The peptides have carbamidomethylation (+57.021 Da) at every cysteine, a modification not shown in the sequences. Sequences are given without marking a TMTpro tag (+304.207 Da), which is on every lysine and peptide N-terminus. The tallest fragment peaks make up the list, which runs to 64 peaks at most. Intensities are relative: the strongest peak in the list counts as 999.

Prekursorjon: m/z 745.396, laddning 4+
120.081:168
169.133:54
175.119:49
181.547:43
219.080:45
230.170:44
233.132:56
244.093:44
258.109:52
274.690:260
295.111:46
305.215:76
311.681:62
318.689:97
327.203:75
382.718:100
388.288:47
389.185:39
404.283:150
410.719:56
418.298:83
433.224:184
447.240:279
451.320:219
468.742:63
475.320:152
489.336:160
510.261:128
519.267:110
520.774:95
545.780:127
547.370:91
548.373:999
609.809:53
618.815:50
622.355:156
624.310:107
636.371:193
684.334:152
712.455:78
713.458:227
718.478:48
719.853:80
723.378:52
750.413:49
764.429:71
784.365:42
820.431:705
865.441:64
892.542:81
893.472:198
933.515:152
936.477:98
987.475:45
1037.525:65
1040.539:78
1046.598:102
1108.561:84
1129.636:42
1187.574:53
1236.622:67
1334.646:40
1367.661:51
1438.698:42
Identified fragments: 120.081 (immonium F), 274.690 (y2 2+), 305.215 (tag ion), 389.185 (internal M[Oxidation]LQ), 404.283 (b1), 451.320 (y1), 475.320 (b2), 548.373 (y2), 622.355 (b3), 718.478 (y4), 750.413 (b4), 865.441 (b5), 892.542 (y6), 936.477 (b6), 1037.525 (b7), 1108.561 (b8), 1236.622 (b9), 1367.661 (b10), 1438.698 (b11)
Suggested sequence: VAM[Oxidation]QDATAQMAM[Oxidation]LQFISSGLPK
Match confidence: 0.99
Elemental formula: C117[13C]14H218N28[15N]4O39S3 | Monoisotopic mass: 2977.5572 Da | Matched intensity: 38% | Backbone bonds with an ion: 15 of 21 | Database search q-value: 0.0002 | From protein: Aconitate hydratase, mitochondrial (Aco2, Q99KI0) | Position in protein: 96-117 | Observed mass: 2977.555 Da
Apparently also in the isolation window: LAM[Oxidation]QEFM[Oxidation]ILPVGASSFR/3 at m/z 745.06, with 175.119 (y1), 489.336 (b2), 624.310 (y6), 636.371 (b3), 723.378 (y7), 764.429 (b4), 820.431 (y8), 893.472 (b5), 933.515 (y9), 1040.539 (b6), 1046.598 (y10), 1187.574 (b7)

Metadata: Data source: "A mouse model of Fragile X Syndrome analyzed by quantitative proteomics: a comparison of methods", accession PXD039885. Source species: Mus musculus. Conditions of this sample: material: cerebellum; tmt mix: wild type and Fmr1 knockout. Peptides were produced with trypsin as the protease. Measured on Orbitrap Eclipse (HCD).